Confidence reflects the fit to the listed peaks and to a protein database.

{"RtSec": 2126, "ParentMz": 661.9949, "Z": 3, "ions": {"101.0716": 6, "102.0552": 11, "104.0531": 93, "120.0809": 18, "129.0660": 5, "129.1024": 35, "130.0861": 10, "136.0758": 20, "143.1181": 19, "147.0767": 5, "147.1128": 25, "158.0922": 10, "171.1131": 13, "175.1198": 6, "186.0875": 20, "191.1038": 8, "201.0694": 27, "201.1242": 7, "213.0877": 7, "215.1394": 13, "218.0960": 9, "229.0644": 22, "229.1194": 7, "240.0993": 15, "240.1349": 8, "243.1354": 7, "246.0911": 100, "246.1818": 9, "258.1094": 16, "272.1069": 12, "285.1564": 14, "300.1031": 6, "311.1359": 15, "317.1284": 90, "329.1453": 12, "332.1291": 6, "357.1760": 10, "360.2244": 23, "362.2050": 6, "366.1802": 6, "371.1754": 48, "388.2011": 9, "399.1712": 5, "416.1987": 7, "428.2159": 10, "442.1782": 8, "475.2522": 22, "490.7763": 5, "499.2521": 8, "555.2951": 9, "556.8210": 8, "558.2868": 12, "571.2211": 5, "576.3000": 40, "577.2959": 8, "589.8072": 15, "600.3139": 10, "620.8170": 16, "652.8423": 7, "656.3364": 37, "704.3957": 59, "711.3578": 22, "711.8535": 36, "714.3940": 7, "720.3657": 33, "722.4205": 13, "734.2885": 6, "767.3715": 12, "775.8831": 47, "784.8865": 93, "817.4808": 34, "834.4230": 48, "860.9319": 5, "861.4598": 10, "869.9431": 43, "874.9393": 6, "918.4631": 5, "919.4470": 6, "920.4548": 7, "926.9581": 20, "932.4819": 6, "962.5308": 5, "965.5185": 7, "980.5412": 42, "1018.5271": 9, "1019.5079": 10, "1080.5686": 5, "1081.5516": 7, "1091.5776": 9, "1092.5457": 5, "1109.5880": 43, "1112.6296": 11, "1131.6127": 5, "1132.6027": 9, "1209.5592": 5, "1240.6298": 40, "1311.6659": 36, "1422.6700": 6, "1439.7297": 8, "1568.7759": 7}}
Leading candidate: MNAVEQAMEYIKTN[+0.9840]NVK, 0.95
Modifications: deamidation on N14 | Formula: C84H138N22O29S2 | Precursor error: +9.4 ppm | Share of listed intensity explained: 78% | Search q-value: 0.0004 | Source protein: Glutamine synthetase (glnA, O59648) | Species: Methanococcus maripaludis
Peak assignments:
246.0911,b2
104.0531,imm. M
784.8865,y13^2
317.1284,b3
704.3957,y6
834.4230,y14^2
775.8831,y13-H2O^2
1109.5880,y9
869.9431,y15^2
980.5412,y8
576.3000,y5
1240.6298,y10
656.3364,y11^2
711.8535,y12-NH3^2
1311.6659,y11
129.1024,y1-H2O
817.4808,y7
720.3657,y12^2
147.1128,y1
360.2244,y3
229.0644,b2-NH3
475.2522,y4
711.3578,y12-H2O^2
136.0758,imm. Y
186.0875,internal NA
926.9581,y16^2
143.1181,internal AV-CO
620.8170,y10^2
258.1094,internal EQ
240.0993,internal EQ-H2O
311.1359,internal EQA-H2O
285.1564,internal NAV
171.1131,internal AV
558.2868,y5-H2O
329.1453,internal EQA
102.0552,imm. E
130.0861,y1-NH3
428.2159,internal AVEQ
158.0922,internal NA-CO
357.1760,internal VEQ
246.1818,y2
555.2951,y9^2
388.2011,a4
1091.5776,y9-H2O
218.0960,a2
1439.7297,y12
229.1194,internal VE
416.1987,b4
201.1242,internal VE-CO
1568.7759,y13
300.1031,b3-NH3
101.0716,imm. Q
332.1291,internal AME
399.1712,b4-NH3
860.9319,y15-H2O^2
490.7763,y8^2
962.5308,y8-H2O

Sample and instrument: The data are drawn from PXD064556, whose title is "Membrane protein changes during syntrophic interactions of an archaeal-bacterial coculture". Species in the dataset: Nitratidesulfovibrio vulgaris str. Hildenborough and Methanococcus maripaludis S2. Stationary-phase cells pelleted, washed, sonicated in Tris; 100 µg protein reduced, alkylated and trypsin-digested by protein aggregation capture; peptides analysed by EASY nanoLC1000 with Orbitrap Exploris 480 MS/MS, label-free. The sample: treatment: monoculture; material: whole cells; medium: CCMA medium, anaerobic, 37 °C; time: stationary phase. Peptides were produced with trypsin as the protease. Fragmentation: HCD; instrument: Orbitrap Exploris 480.